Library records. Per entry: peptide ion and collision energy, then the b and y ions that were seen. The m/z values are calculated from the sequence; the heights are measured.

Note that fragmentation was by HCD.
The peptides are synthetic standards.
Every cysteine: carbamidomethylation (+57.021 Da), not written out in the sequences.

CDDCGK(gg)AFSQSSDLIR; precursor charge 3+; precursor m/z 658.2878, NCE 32
175.12 → 21 = y1+
276.06 → 15 = b2+
288.20 → 6 = y2+
391.09 → 21 = b3+
401.29 → 24 = y3+
425.64 → 4 = b6++
461.16 → 3 = b7++
516.31 → 12 = y4+
551.12 → 11 = b4+
603.35 → 33 = y5+
608.14 → 8 = b5+
690.38 → 100 = y6+
818.44 → 34 = y7+
850.28 → 7 = b6+
905.47 → 80 = y8+
921.32 → 10 = b7+
1052.54 → 28 = y9+
1123.57 → 22 = y10+

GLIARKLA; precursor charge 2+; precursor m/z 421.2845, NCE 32
171.11 → 17 = b2+
203.14 → 5 = y2+
279.69 → 2 = y5++
284.20 → 4 = b3+
331.23 → 5 = y3+
336.23 → 28 = y6++
376.76 → 12 = b7++
392.77 → 4 = y7++
487.34 → 13 = y4+
511.34 → 2 = b5+
558.37 → 83 = y5+
639.43 → 22 = b6+
671.46 → 100 = y6+

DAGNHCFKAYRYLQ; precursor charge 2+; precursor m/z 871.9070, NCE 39
147.08 → 67 = y1+
187.07 → 40 = b2+
244.09 → 29 = b3+
260.16 → 14 = y2+
358.14 → 11 = b4+
423.22 → 10 = y3+
495.19 → 50 = b5+
579.32 → 32 = y4+
624.81 → 7 = y9++
655.23 → 18 = b6+
660.80 → 8 = b11++
693.34 → 12 = y10++
742.39 → 44 = y5+
802.29 → 9 = b7+
813.43 → 100 = y6+
941.52 → 63 = y7+
1088.59 → 80 = y8+
1248.62 → 89 = y9+
1385.68 → 8 = y10+

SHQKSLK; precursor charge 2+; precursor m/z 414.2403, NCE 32
147.11 → 59 = y1+
225.10 → 100 = b2+
260.20 → 12 = y2+
284.65 → 1 = b5++
347.23 → 21 = y3+
353.16 → 24 = b3+
370.72 → 42 = y6++
475.32 → 11 = y4+
481.25 → 9 = b4+
568.28 → 6 = b5+
603.38 → 36 = y5+
681.37 → 9 = b6+
740.44 → 2 = y6+

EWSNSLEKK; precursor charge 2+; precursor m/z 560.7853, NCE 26
147.11 → 18 = y1+
275.21 → 35 = y2+
316.13 → 14 = b2+
359.71 → 3 = y6++
403.16 → 2 = b3+
403.22 → 20 = y7++
404.25 → 9 = y3+
496.26 → 28 = y8++
517.33 → 9 = y4+
604.37 → 23 = y5+
717.32 → 2 = b6+
718.41 → 20 = y6+
805.44 → 100 = y7+
846.36 → 3 = b7+
974.46 → 5 = b8+
991.52 → 3 = y8+

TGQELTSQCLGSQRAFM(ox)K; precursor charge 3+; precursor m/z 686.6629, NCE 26
147.11 → 2 = y1+
159.08 → 11 = b2+
287.14 → 19 = b3+
294.15 → 3 = y2+
416.18 → 18 = b4+
441.22 → 1 = y3+
442.23 → 1 = y7++
470.74 → 5 = y8++
527.28 → 1 = y9++
529.26 → 9 = b5+
607.29 → 9 = y10++
630.31 → 3 = b6+
671.32 → 12 = y11++
714.84 → 42 = y12++
765.36 → 100 = y13++
821.91 → 67 = y14++
883.45 → 2 = y7+
886.43 → 73 = y15++
940.47 → 5 = y8+
950.46 → 10 = y16++
978.97 → 9 = y17++
1053.55 → 2 = y9+
1213.58 → 2 = y10+

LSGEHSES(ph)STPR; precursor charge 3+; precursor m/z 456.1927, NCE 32
175.12 → 36 = y1+
201.12 → 31 = b2+
272.17 → 81 = y2+
373.22 → 10 = y3+
460.25 → 28 = y4+
490.70 → 41 = y8++
583.73 → 25 = y10++
627.25 → 100 = y5+
843.32 → 26 = y7+

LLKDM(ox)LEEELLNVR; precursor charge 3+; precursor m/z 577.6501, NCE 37
175.12 → 46 = y1+
227.18 → 37 = b2+
274.19 → 14 = y2+
388.23 → 55 = y3+
470.30 → 7 = b4+
501.31 → 100 = y4+
614.40 → 70 = y5+
617.33 → 18 = b5+
730.42 → 7 = b6+
743.44 → 55 = y6+
859.46 → 8 = b7+
872.48 → 64 = y7+
988.50 → 10 = b8+
1001.53 → 22 = y8+
1117.54 → 9 = b9+

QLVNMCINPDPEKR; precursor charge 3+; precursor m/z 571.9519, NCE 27
175.12 → 3 = y1+
242.15 → 19 = b2+
265.16 → 16 = y4++
303.21 → 16 = y2+
341.22 → 7 = b3+
371.20 → 39 = y6++
428.22 → 20 = y7++
455.26 → 2 = b4+
484.76 → 16 = y8++
529.31 → 68 = y4+
564.78 → 51 = y9++
586.30 → 2 = b5+
630.30 → 48 = y10++
644.34 → 6 = y5+
687.32 → 100 = y11++
736.85 → 81 = y12++
741.39 → 80 = y6+
746.33 → 7 = b6+
793.39 → 14 = y13++
855.43 → 33 = y7+
968.52 → 9 = y8+
1128.55 → 3 = y9+

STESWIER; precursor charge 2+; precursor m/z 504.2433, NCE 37
175.12 → 70 = y1+
189.09 → 28 = b2+
304.16 → 30 = y2+
318.13 → 3 = b3+
405.16 → 2 = b4+
417.25 → 40 = y3+
603.32 → 43 = y4+
690.36 → 100 = y5+
819.40 → 76 = y6+
920.45 → 4 = y7+

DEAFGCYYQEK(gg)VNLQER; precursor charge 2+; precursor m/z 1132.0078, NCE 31
175.12 → 26 = y1+
245.08 → 59 = b2+
304.16 → 25 = y2+
316.11 → 71 = b3+
432.22 → 49 = y3+
463.18 → 16 = b4+
520.20 → 14 = b5+
545.30 → 27 = y4+
659.35 → 100 = y5+
680.23 → 12 = b6+
710.86 → 8 = y10++
758.42 → 59 = y6+
792.39 → 7 = y11++
843.30 → 10 = b7+
872.41 → 8 = y12++
900.92 → 14 = y13++
974.45 → 13 = y14++
1000.55 → 59 = y7+
1009.97 → 9 = y15++
1129.60 → 74 = y8+
1257.65 → 70 = y9+
1420.72 → 59 = y10+
1583.78 → 26 = y11+
1743.81 → 7 = y12+
1800.83 → 18 = y13+